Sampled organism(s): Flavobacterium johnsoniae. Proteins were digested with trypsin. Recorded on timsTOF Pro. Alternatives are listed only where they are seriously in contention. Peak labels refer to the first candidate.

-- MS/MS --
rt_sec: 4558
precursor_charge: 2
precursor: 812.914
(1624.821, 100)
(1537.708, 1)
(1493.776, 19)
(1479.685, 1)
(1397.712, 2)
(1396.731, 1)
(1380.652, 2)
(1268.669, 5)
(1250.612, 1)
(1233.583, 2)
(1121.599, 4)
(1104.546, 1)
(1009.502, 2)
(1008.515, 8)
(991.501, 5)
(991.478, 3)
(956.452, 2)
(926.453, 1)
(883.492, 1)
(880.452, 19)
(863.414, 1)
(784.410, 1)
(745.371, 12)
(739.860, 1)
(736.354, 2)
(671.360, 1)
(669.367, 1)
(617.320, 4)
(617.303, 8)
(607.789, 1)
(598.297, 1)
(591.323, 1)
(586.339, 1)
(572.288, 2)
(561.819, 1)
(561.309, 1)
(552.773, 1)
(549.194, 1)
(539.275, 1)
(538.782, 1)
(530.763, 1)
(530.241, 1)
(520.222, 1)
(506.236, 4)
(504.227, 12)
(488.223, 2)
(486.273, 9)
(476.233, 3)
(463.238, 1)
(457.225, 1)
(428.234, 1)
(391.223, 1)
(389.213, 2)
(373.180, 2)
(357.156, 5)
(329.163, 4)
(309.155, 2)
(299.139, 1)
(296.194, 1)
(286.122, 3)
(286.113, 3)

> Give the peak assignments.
{"669.367": "y5", "880.452": "y7 +PN", "1008.515": "y8 +Q", "1121.599": "y9 +I", "561.309": "y9^2+", "1268.669": "y10 +F", "1396.731": "y12 +GA", "1493.776": "y13 +P", "286.122": "b3 +MPG", "357.156": "b4 +A", "504.227": "b5 +F", "617.320": "b6 +I", "745.371": "b7 +Q", "956.452": "b9 +PN", "863.414": "y7-NH3", "991.478": "y8-NH3", "329.163": "a4", "476.233": "a5", "1624.821": "prec", "486.273": "int(FIQP)"}

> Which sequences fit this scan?
MPGAFIQPNFEFVK (confidence 99%)

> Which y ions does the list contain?
y5, y7, y8, y9, y10, y12 and y13.